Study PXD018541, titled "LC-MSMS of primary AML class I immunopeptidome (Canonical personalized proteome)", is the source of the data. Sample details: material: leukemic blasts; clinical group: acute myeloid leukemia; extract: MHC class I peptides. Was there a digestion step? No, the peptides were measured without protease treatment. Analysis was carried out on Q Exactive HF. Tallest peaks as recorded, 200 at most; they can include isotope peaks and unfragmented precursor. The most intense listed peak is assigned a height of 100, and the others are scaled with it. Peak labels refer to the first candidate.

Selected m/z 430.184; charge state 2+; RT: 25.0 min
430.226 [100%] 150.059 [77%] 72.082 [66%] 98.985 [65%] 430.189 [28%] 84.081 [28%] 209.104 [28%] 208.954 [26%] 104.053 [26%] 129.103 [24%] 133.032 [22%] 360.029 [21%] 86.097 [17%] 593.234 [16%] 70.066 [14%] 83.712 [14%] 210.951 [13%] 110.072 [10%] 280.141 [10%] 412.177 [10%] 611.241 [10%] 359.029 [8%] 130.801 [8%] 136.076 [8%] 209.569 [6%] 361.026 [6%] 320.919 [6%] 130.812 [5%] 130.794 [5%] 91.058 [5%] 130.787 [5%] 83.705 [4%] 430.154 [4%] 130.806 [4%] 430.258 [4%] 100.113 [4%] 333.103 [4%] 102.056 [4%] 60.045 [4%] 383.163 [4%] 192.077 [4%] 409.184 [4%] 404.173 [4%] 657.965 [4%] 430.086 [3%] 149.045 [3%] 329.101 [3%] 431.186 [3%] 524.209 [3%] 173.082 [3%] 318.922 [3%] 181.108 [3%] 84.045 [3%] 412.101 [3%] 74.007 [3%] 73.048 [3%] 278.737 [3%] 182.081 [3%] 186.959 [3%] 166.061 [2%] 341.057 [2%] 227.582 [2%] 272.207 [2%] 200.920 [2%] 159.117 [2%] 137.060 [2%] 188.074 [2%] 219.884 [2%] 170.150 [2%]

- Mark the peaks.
  150.059: y1 +M
209.104: b2 +AH
280.141: b3 +A
409.184: b4 +E
524.209: b5 +D
611.241: b6 +S
593.234: b6-H2O
181.108: a2
60.045: imm S
72.082: imm V
84.045: imm E-H2O
102.056: imm E
104.053: imm M
110.072: imm H

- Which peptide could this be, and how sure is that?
  AHAEDSVM [99%]

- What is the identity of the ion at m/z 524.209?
  Ion: b5. m/z: 524.209. Corresponds to the first 5 residues (AHAED), charge 1+.

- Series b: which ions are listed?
  b2, b3, b4, b5 and b6.

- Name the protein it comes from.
  SERPINE1 mRNA-binding protein 1 (SERBP1, Q8NC51), residues 333 to 340.

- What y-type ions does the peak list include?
  y1.